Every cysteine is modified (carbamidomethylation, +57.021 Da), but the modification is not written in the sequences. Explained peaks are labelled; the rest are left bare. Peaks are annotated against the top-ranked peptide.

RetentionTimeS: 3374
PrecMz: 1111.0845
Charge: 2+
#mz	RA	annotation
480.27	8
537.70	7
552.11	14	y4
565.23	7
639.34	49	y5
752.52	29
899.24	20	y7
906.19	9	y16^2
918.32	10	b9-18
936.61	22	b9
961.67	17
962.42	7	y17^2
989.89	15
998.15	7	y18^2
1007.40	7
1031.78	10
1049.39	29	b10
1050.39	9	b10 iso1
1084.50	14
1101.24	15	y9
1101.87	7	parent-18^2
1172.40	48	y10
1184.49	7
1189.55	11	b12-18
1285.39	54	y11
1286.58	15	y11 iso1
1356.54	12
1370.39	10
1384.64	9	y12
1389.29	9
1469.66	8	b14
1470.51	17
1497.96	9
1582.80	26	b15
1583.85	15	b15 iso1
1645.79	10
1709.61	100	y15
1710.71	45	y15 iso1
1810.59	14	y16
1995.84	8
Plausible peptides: {"IIALTPDLVLASDFISDDM(+15.99)R": "99%"}
Mods: oxidation on M19
Formula: C98H161N23O33S
Calculated monoisotopic mass: 2220.1348 Da
Precursor mass error: +8.8 ppm
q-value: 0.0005
Source protein: ABC transporter substrate-binding protein (FXB42_11815, A0A5D0WLH7)
Taxon: Acetobacterium wieringae

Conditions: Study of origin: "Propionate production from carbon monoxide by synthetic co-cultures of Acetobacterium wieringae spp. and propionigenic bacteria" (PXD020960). Species in the dataset: Acetobacterium wieringae and Anaerotignum neopropionicum DSM 3847. Conditions of this sample: strain: Acetobacterium wieringae strain JM + Anaerotignum neopropionicum DSM 3847; material: cell pellet; treatment: carbon monoxide with 20 mM acetate; medium: basal medium with 1 mM formate, 0.1 g/L yeast extract, 20 mM acetate, CO/N2/CO2 (50:30:20) headspace; time: day 15; extract: SDS lysate, in-gel trypsin digest; fraction: gel slice 3. For digestion, trypsin was used. Mass spectrometer LTQ Orbitrap, fragmentation CID. MS2 resolution: low (0.5 m/z tolerance).